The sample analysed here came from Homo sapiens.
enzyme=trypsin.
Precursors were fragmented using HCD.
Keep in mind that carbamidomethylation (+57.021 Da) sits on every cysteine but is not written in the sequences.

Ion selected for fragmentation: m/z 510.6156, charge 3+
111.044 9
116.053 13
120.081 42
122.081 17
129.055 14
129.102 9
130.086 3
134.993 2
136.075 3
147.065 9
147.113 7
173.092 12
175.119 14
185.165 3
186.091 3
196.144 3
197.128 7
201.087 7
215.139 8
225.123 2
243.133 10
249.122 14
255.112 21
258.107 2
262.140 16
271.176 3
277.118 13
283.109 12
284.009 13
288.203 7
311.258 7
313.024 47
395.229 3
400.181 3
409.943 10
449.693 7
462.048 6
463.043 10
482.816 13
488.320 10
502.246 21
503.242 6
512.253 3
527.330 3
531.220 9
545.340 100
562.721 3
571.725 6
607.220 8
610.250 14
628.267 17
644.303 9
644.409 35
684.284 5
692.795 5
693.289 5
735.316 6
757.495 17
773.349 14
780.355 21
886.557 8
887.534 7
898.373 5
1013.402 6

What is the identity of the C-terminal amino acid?
Arginine, written R.

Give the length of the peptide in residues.
15 amino acid residues.

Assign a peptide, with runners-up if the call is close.
AEGAAMLELVGSILR
P(correct): 99%

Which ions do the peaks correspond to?
545.340 y5, 644.409 y6, 757.495 y7, 175.119 y1, 773.349 b8, 173.092 a2, 488.320 y4, 644.303 b7, 531.220 b6, 201.087 b2, 288.203 y2, 271.176 y2-NH3, 527.330 y5-H2O, 400.181 b5, 258.107 b3

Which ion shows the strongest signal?
At m/z 545.340: y5, corresponding to the last 5 residues (GSILR), charge 1+.

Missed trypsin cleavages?
Missed cleavages: none.

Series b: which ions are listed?
b2, b3, b5, b6, b7 and b8.

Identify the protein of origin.
Speckle targeted PIP5K1A-regulated poly(A) polymerase (TUT1, Q9H6E5), residues 335 to 349.